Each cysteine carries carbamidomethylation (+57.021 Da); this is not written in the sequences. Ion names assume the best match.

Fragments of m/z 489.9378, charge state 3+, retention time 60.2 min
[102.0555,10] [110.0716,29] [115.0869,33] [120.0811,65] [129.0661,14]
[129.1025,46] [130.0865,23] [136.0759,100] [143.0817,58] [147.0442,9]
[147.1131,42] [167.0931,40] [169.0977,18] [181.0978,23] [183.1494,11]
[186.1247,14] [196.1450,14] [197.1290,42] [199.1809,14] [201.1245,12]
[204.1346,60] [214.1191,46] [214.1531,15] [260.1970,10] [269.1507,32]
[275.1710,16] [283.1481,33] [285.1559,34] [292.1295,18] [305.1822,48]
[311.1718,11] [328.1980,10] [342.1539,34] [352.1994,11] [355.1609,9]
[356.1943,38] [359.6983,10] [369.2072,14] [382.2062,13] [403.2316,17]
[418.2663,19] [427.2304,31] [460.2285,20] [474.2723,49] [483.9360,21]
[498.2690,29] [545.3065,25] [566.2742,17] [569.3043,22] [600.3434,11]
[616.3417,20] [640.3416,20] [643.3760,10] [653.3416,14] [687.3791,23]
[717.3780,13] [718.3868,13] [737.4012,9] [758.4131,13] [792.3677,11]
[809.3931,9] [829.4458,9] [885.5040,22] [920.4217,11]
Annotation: 115.0869 (a2); 143.0817 (b2); 186.1247 (a3); 214.1191 (b3); 285.1559 (b4); 328.1980 (a5); 356.1943 (b5); 427.2304 (b6); 483.9360 (precursor-H2O+++); 498.2690 (b7); 569.3043 (b8); 640.3416 (b9)
ID: AAAAAAAAAAAARAAAAR, fairly high, 90%
Modified residues: none
Calculated monoisotopic mass: 1466.8066 Da
Precursor mass error: -10.2 ppm
Share of listed intensity explained: 23%
Cleavages seen: 8 of 17
Neutral mass: 1466.792 Da
Order not fixed by the main ion series: A10-R18

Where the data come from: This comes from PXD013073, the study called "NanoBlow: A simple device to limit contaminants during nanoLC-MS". Taxonomy: Mus musculus. The study tests a simple gas-curtain device (NanoBlow) that keeps contaminant ions out of the mass spectrometer inlet during nanoLC-MS. A mouse brain tryptic digest was injected repeatedly at two peptide loads to follow contaminant build-up and peptide identifications over many injections. The sample: material: brain tryptic digest; dose: 100 ng peptide injected. enzyme=trypsin. MS2 spectra: HCD, acquired on Q Exactive.